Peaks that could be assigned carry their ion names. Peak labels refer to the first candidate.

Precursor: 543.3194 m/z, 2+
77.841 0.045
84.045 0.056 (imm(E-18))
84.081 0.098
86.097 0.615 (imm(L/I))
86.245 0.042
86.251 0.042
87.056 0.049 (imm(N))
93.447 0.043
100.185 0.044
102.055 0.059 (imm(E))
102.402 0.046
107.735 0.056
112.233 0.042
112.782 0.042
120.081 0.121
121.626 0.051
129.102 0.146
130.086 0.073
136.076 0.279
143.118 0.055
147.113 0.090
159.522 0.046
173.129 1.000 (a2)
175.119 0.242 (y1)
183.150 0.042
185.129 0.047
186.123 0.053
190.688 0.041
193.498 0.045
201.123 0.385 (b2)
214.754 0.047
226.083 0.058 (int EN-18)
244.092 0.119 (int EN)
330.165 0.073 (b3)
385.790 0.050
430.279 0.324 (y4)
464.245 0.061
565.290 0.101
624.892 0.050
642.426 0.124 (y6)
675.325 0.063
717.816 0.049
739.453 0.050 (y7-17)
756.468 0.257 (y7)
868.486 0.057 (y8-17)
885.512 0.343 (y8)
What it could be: {"SLENVLGVVR": "99%"}
Formula: C47H84N14O15; Precursor error: +0.2 ppm; Explained intensity: 65%; Bonds covered: 5 of 9; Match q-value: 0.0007; Source protein: Eukaryotic translation initiation factor 3 subunit M (ASPBRDRAFT_48622, A0A1L9U4R6); Position in protein: 399-408; Protein's organism: Aspergillus brasiliensis; Observed mass: 1084.624 Da; Residues the ladder does not order: S1-L2, V5-L6, G7-V9

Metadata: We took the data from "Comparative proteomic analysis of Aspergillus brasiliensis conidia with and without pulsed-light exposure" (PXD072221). Material from Aspergillus brasiliensis CBS 101740 was analysed. The peptides result from digestion with trypsin. For these measurements the instrument was Q Exactive HF.